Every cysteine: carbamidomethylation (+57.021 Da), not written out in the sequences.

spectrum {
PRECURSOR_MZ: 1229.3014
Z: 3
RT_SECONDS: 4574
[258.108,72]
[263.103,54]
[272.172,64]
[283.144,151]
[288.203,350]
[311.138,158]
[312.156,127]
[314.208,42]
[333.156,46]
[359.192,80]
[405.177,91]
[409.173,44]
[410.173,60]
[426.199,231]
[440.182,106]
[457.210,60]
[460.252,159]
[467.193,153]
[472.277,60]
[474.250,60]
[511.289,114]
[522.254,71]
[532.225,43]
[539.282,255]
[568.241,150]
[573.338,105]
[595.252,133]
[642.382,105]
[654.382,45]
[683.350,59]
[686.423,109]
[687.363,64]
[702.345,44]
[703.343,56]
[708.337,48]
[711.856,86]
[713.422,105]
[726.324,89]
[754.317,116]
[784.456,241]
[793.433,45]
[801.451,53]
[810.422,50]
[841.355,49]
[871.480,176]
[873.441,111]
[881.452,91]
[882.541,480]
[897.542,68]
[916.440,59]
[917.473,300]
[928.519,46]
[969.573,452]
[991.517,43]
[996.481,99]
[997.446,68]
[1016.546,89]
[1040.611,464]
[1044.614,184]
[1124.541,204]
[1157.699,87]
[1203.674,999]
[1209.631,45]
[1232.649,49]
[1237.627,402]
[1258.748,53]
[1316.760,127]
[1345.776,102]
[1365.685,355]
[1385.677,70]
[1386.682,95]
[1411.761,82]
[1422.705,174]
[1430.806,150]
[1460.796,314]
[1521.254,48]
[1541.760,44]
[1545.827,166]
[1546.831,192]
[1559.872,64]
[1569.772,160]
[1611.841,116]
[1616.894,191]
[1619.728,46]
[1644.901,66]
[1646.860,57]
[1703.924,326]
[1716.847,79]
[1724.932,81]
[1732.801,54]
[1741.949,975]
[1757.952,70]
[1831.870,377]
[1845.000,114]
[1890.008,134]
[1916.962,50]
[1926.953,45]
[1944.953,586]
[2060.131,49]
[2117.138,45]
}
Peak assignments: 288.203: y2 +LR; 460.252: y4 +GD; 573.338: y5 +L; 686.423: y6 +L; 882.541: y8 +PV; 969.573: y9 +S; 1040.611: y10 +A; 1203.674: y11 +Y; 1316.760: y12 +I; 1430.806: y13 +N; 1545.827: y14 +D; 1644.901: y15 +V; 1741.949: y16 +P; 871.480: y16++; 2117.138: y19 +FDI; 314.208: b3 +VLT; 810.422: b7; 881.452: b8 +A; 996.481: b9 +D; 1124.541: b10 +Q; 1237.627: b11 +I; 1365.685: b12 +Q; 683.350: b12++; 1422.705: b13 +G; 711.856: b13++; 1569.772: b14 +F; 1716.847: b15 +F; 1831.870: b16 +D; 916.440: b16++; 1944.953: b17 +I; 1724.932: y16-NH3; 703.343: b13-NH3++; 1926.953: b17-H2O; 1209.631: a11; 1916.962: a17; 263.103: internal-FD; 312.156: internal-PVD; 333.156: internal-QGF; 410.173: internal-FFD; 426.199: internal-PVDN; 467.193: internal-GFFD; 539.282: internal-PVDNI; 702.345: internal-PVDNIY; 1546.831: y14 13C
Likeliest peptide: VLTMDLHADQIQGFFDIPVDNIYASPVLLGDLR
Confidence: 0.99
PTMs: none | Calculated monoisotopic mass: 3684.8862 Da | Precursor mass error: -1.0 ppm | Share of listed intensity explained: 62% | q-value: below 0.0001 | Protein's organism: Cupriavidus necator | Order taken from the database: V1-T3, M4-H7, P26-V27, G30-D31, L32-R33

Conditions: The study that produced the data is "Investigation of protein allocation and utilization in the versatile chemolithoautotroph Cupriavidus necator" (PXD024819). The sample material stems from Cupriavidus necator H16. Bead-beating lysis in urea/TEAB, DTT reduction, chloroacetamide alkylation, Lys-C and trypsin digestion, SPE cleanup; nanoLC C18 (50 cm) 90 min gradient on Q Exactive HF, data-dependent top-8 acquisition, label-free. Conditions of this sample: strain: H16 (DSM 428); genome: GCA_000009285.2; material: whole cells; setting: chemostat steady state; medium: minimal medium, ammonium limitation (fructose carbon source); dilution rate: 0.20 per hour. The proteins were cleaved with trypsin. Fragment spectra were generated by HCD and measured on Q Exactive HF.